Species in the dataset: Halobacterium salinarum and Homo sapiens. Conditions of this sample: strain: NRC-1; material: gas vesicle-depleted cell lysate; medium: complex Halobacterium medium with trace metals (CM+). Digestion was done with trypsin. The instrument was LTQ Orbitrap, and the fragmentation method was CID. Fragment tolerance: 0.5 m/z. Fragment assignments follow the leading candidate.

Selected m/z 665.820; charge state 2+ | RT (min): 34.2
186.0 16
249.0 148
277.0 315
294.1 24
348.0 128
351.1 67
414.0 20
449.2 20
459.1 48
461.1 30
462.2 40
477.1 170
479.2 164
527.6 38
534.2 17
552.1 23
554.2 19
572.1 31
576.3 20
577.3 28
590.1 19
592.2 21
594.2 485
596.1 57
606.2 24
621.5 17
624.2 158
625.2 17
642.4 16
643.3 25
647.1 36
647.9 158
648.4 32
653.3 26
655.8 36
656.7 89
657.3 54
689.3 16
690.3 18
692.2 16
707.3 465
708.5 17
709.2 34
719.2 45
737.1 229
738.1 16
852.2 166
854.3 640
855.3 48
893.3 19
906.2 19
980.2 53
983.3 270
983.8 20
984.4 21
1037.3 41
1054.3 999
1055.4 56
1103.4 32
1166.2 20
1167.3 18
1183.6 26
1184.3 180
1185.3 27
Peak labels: a_2 at 249.0, b_2 at 277.0, y_2 at 294.1, b_3 at 348.0, y_3 at 351.1, b_4-H2O at 459.1, y_4-H2O at 461.1, y_4-NH3 at 462.2, b_4 at 477.1, y_4 at 479.2, y_9++ at 527.6, y_10++ at 592.2, y_5 at 594.2, a_5 at 596.1, b_5-H2O at 606.2, b_5 at 624.2, b_5 M+1 at 625.2, precursor-H2O++ at 656.7, y_6-H2O at 689.3, y_6 at 707.3, y_6 M+1 at 708.5, a_6 at 709.2, b_6-H2O at 719.2, b_6 at 737.1, b_6 M+1 at 738.1, b_7 at 852.2, y_7 at 854.3, y_7 M+1 at 855.3, b_8 at 980.2, y_8 at 983.3, y_9 at 1054.3, y_9 M+1 at 1055.4, b_10 at 1184.3, b_10 M+1 at 1185.3
Assignment: FEAEFIDQGFK
Match confidence: 0.99
Competing matches: none
Formula: C63H87N13O19 | Monoisotopic mass: 1329.6241 Da | Intensity explained: 86% | Bonds covered: 10 of 10 | Protein match: A-type ATP synthase subunit B (atpB, Q9HNE4) | Organism: Halobacterium salinarum | Measured neutral mass: 1329.625 Da